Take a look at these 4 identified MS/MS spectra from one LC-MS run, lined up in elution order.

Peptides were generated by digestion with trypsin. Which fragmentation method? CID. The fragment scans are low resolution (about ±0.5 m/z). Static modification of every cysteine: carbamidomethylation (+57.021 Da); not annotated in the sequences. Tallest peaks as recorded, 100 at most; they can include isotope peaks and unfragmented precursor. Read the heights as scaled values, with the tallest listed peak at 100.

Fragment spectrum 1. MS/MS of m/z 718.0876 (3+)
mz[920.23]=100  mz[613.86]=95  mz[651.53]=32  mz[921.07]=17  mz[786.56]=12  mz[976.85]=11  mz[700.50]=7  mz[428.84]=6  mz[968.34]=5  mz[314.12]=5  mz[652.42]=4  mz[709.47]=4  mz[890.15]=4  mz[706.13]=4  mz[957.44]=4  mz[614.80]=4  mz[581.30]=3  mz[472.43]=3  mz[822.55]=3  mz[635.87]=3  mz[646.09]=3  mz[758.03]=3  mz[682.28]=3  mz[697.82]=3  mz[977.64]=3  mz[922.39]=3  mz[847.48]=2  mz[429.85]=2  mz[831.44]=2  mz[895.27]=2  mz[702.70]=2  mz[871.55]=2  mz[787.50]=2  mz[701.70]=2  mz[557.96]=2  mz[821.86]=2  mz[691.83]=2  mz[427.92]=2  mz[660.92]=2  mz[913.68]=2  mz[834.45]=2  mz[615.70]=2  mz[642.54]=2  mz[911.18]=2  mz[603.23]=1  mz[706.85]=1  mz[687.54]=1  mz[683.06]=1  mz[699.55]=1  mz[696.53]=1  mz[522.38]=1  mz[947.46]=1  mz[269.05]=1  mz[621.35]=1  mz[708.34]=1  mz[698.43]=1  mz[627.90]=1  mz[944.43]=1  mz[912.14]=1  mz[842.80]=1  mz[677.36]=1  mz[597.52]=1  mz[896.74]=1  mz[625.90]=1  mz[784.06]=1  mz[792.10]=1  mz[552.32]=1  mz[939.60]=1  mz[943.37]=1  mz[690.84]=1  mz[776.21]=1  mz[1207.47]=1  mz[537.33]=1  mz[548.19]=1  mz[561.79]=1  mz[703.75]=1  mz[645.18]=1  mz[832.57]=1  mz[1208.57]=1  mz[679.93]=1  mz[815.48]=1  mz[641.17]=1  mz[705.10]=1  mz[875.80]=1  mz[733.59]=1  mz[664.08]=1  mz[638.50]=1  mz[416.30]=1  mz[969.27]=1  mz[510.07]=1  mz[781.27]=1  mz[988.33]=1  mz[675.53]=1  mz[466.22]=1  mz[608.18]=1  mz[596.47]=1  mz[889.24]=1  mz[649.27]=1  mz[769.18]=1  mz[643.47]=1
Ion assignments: 314.12 -> b3; 581.30 -> b6; 613.86 -> y17³⁺; 651.53 -> y18³⁺; 700.50 -> y12²⁺; 786.56 -> y14²⁺; 831.44 -> y7; 832.57 -> y7 M+1; 871.55 -> y16²⁺; 920.23 -> y17²⁺; 976.85 -> y18²⁺
Top hit: SLLPVAGDDLLNLPLPHVIR [confident, 99%]
Backbone bonds with an ion: 6 of 19 | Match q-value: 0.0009

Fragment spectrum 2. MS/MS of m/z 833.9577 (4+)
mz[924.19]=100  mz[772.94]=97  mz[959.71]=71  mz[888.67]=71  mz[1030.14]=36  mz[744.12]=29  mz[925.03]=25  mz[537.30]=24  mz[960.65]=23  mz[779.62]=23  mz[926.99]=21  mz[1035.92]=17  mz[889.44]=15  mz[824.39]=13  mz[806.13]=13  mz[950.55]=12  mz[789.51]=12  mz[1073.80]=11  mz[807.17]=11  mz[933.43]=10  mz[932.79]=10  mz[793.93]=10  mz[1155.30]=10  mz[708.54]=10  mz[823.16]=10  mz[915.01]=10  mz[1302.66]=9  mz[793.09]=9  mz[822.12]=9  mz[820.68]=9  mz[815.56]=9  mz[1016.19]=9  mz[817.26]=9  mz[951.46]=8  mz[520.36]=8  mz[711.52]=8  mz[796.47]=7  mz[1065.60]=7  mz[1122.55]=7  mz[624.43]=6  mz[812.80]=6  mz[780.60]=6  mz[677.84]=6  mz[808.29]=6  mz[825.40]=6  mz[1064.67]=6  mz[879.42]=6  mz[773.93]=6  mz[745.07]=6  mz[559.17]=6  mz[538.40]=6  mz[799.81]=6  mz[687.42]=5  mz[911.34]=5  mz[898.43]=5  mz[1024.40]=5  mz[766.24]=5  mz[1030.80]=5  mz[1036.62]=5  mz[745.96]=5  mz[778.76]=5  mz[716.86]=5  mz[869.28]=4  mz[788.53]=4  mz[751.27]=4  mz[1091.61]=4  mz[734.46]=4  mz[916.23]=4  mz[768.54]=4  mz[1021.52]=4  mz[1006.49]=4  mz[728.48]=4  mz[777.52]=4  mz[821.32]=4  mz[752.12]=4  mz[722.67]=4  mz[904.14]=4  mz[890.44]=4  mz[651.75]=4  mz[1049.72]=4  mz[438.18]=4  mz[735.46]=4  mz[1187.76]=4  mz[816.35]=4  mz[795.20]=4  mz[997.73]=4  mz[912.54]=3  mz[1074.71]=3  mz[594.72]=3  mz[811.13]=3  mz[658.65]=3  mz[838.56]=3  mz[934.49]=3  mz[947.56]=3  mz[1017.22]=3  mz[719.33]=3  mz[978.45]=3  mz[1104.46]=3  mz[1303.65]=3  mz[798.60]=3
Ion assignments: 438.18 -> b4; 537.30 -> b5; 538.40 -> b5 M+1; 624.43 -> b6; 708.54 -> b13²⁺; 728.48 -> y7; 744.12 -> b14²⁺; 779.62 -> b15²⁺; 789.51 -> y16²⁺; 824.39 -> b8; 825.40 -> b8 M+1; 888.67 -> y18²⁺; 915.01 -> y19-H2O²⁺; 924.19 -> y19²⁺; 950.55 -> y20-H2O²⁺; 959.71 -> y20²⁺; 1016.19 -> y21²⁺; 1030.14 -> y31-H2O³⁺ or b31³⁺; 1035.92 -> y31³⁺; 1065.60 -> y10; 1073.80 -> y22²⁺; 1155.30 -> y23²⁺; 1187.76 -> b11; 1302.66 -> b12; 1303.65 -> b12 M+1
Top hit: LNPLVSSLSLYDIAATPGVAADVSHINSPALVK [confident, 99%]
Backbone bonds with an ion: 14 of 32 | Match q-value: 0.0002

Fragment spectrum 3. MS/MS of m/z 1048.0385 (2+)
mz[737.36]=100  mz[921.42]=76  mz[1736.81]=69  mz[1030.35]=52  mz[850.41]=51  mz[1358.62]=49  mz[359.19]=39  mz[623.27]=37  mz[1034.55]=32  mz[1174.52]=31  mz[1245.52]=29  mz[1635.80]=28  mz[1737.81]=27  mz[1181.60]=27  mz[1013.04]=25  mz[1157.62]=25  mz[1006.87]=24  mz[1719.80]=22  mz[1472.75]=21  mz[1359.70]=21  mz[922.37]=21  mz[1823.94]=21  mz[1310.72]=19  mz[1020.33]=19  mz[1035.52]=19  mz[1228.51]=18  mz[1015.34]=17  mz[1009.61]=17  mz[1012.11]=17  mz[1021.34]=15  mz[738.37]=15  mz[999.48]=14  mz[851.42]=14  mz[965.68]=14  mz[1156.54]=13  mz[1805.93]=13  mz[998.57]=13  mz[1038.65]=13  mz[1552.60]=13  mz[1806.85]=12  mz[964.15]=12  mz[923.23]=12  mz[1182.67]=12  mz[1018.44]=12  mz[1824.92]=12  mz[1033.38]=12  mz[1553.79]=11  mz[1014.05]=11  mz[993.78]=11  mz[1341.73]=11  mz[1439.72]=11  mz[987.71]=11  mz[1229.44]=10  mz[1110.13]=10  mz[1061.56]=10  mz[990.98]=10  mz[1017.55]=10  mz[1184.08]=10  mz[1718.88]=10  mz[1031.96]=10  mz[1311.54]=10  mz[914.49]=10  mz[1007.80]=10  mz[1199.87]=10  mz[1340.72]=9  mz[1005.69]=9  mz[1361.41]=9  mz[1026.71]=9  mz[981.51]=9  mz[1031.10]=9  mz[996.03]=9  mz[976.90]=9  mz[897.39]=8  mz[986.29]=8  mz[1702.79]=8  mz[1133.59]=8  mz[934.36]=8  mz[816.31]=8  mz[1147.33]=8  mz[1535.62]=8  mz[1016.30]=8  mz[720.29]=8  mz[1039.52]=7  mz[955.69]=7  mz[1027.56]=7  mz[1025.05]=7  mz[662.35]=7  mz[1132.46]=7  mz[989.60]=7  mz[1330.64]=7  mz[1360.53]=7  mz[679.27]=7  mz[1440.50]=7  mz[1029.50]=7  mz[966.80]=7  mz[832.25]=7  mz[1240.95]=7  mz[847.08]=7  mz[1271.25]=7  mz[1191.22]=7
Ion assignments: 359.19 -> y3; 623.27 -> y5; 737.36 -> y6; 738.37 -> y6 M+1; 850.41 -> y7; 851.42 -> y7 M+1; 897.39 -> b8-NH3; 914.49 -> b8; 921.42 -> y8; 922.37 -> y8 M+1; 1017.55 -> y9-NH3; 1034.55 -> y9; 1035.52 -> y9 M+1; 1061.56 -> b9; 1156.54 -> b10-H2O; 1157.62 -> b10-NH3; 1174.52 -> b10; 1181.60 -> y10; 1182.67 -> y10 M+1; 1228.51 -> b11-NH3; 1229.44 -> b11-NH3 M+1; 1245.52 -> b11; 1310.72 -> y11; 1311.54 -> y11 M+1; 1330.64 -> a12; 1340.72 -> b12-H2O; 1341.73 -> b12-NH3; 1358.62 -> b12; 1359.70 -> b12 M+1; 1439.72 -> y12; 1472.75 -> b13; 1535.62 -> y13-NH3; 1635.80 -> b14; 1718.88 -> b15-H2O; 1719.80 -> b15-NH3; 1736.81 -> b15; 1737.81 -> b15 M+1; 1805.93 -> b16-H2O; 1823.94 -> b16; 1824.92 -> b16 M+1
Top hit: LNTDVLEEFLALNYTSPR [confident, 99%]
Backbone bonds with an ion: 11 of 17 | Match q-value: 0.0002

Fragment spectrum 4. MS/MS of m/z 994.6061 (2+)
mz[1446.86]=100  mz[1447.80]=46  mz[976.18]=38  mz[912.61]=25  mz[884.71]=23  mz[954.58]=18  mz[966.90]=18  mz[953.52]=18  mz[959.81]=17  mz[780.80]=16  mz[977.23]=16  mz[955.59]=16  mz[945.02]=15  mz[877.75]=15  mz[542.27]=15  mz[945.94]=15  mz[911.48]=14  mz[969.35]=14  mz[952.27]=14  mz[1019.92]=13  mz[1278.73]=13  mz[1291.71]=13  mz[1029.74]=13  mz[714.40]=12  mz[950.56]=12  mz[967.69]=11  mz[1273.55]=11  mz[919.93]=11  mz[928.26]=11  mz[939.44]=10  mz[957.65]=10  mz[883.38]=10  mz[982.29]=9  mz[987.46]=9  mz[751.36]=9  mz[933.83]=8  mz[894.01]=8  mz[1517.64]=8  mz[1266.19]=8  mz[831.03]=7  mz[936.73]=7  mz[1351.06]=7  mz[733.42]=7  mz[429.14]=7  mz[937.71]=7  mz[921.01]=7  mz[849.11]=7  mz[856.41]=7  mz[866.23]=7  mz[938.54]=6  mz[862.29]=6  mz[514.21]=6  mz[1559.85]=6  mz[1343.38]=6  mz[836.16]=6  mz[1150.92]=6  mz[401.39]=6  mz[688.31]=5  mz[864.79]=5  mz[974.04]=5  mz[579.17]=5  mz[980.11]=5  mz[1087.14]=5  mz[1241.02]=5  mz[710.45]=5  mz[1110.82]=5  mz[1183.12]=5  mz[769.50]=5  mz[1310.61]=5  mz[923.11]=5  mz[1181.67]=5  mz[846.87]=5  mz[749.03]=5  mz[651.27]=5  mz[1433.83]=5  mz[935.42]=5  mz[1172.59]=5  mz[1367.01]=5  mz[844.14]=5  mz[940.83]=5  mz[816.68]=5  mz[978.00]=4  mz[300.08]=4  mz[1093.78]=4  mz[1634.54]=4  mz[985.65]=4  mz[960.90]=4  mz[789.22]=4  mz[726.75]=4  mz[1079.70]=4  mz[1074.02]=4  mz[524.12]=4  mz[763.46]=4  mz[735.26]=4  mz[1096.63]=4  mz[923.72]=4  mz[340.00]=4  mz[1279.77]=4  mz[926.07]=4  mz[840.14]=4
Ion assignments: 300.08 -> b3; 429.14 -> b4; 514.21 -> a5; 542.27 -> b5; 710.45 -> b7; 714.40 -> y6; 780.80 -> y15²⁺; 884.71 -> y8; 928.26 -> y18-H2O²⁺; 955.59 -> y9; 985.65 -> p-H2O²⁺; 1181.67 -> y11; 1278.73 -> y12; 1279.77 -> y12 M+1; 1446.86 -> y14; 1447.80 -> y14 M+1
Top hit: DLAEIPAPILAGIEILLVK [confident, 99%]
Backbone bonds with an ion: 8 of 18 | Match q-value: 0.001